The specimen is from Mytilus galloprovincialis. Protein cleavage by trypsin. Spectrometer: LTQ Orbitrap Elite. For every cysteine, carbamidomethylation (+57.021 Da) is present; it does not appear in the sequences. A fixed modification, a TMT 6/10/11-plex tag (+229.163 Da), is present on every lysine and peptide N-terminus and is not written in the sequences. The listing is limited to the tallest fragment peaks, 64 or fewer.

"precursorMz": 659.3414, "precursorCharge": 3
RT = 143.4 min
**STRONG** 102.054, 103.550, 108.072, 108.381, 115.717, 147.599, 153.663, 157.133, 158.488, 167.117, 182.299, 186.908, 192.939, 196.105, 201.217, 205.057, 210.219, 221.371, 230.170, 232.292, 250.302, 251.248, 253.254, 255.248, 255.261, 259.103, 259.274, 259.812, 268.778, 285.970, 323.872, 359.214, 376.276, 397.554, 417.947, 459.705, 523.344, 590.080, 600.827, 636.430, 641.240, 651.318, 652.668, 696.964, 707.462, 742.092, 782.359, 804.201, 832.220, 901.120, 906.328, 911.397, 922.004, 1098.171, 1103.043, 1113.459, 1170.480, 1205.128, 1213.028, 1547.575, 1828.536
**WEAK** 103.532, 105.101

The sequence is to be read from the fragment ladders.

The precursor is at m/z 659.3414, its charge is 3+, and its neutral mass is 1975.002 Da.

Start at 19.018 (water plus a proton) and follow the y series from the C-terminus:
y1 376.276: +357.258 = K(+229.16)
y2 523.344: +147.068 = F
y3 636.430: +113.086 = L/I
y4 707.462: +71.032 = A
The last y ion falls 1268.55 short of MH+, which corresponds to residues left unassigned

Series: b; read from: N-terminus; start: a proton (1.007):
b1 359.214: +358.207 = E with the terminal +229.16
b3 651.318: +292.104 = a mass that would fit E + Y
b4 782.359: +131.041 = M
b5 911.397: +129.038 = E
b7 1113.459: +202.062 = a mass that would fit A + M, or D + S
b8 1170.480: +57.021 = G

The complement of y 707.462 lies 99.07 from b 1170.480: V

Partial sequence: E[292.104 Da]ME[202.062 Da]GVALFK. Leu and Ile weigh the same, so both are written L.

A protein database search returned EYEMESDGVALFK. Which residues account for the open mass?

- YE: calculated 292.106, observed 292.104
- SD: calculated 202.059, observed 202.062
Whole peptide: calculated 1975.001 Da, measured 1975.002.

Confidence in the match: confident, 99%
Ions assigned: {"imm(E)": 102.054, "intact tag": 230.170, "b(1)": 359.214, "y(1)": 376.276, "y(2)": 523.344, "y(3)": 636.430, "b(3)": 651.318, "y(4)": 707.462, "b(4)": 782.359, "b(5)": 911.397, "b(7)": 1113.459, "b(8)": 1170.480}